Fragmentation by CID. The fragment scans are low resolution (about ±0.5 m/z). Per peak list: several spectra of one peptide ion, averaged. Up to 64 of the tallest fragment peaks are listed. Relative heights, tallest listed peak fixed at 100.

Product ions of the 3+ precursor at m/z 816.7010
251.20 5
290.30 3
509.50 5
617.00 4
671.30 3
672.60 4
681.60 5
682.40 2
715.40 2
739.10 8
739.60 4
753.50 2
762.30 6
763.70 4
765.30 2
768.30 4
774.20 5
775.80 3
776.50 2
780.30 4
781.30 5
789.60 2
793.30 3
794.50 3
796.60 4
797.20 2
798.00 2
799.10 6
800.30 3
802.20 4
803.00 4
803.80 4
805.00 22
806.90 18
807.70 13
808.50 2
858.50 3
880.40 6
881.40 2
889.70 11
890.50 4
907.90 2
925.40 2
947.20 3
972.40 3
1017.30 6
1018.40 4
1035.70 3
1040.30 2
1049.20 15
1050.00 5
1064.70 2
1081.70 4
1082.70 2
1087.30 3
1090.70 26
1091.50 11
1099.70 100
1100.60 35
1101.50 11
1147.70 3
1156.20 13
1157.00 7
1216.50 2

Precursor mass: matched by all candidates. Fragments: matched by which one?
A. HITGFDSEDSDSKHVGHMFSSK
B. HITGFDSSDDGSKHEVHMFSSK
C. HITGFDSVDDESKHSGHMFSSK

The peptide is HITGFDSVDDESKHSGHMFSSK (C). b and y ions matched: 11 for A, 12 for B and 20 for C.

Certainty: 99%
Peak annotations: {"y7": 793.30, "y8": 880.40, "y11++": 617.00, "y16++": 889.70, "y19++": 1049.20, "y20++": 1099.70, "y21++": 1156.20, "b2": 251.20, "b6": 671.30, "b9": 972.40, "b11": 1216.50, "b17++": 925.40, "b19++": 1064.70, "y20-H2O++": 1090.70, "y8 iso1": 881.40}